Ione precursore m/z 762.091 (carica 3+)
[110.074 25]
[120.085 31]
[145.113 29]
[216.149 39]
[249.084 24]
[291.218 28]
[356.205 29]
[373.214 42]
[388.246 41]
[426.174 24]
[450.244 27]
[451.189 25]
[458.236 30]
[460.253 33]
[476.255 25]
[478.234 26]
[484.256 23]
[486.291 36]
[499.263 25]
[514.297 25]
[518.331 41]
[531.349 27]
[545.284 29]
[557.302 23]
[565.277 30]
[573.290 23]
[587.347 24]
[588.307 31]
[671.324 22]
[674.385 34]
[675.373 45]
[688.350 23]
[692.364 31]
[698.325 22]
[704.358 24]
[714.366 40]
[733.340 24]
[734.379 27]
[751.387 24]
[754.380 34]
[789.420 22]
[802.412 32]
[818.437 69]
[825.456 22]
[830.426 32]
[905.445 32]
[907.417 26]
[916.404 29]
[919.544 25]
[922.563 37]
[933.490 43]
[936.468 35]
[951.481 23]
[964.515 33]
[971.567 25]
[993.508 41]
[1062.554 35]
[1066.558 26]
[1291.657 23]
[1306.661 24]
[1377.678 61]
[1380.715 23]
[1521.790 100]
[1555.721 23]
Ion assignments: 291.218 [y(1) +K[iTRAQ4plex]], 922.563 [y(8)], 518.331 [y(9)++ +I], 216.149 [b(1) +[iTRAQ4plex]-A], 110.074 [immonium H], 145.113 [whole tag]
Leading candidate: [iTRAQ4plex]-AAYPSSVLMNAIPAHVAGVK[iTRAQ4plex]
How sure: 0.90
Modifications: an iTRAQ 4-plex tag on the N-terminus and an iTRAQ 4-plex tag on K20 | Theoretical neutral mass: 2283.2653 Da | Explained intensity: 10% | Protein match: Histidinol dehydrogenase (hisD, A0A2W1KGX4) | Protein positions: 136-155 | Taxon: Acidithiobacillus ferrooxidans | Precursor neutral mass: 2283.251 Da

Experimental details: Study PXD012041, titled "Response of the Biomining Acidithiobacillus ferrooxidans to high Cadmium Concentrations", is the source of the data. Sample source (organism): Acidithiobacillus ferrooxidans ATCC 53993. Conditions of this sample: strain: ATCC 53993; material: cells; itraq mix: control (114), adapted to 100 mM CdSO4 (115), 60 min shock in 75 mM CdSO4 (116). The sample was digested using trypsin. The experiment used TripleTOF 5600 as its mass spectrometer.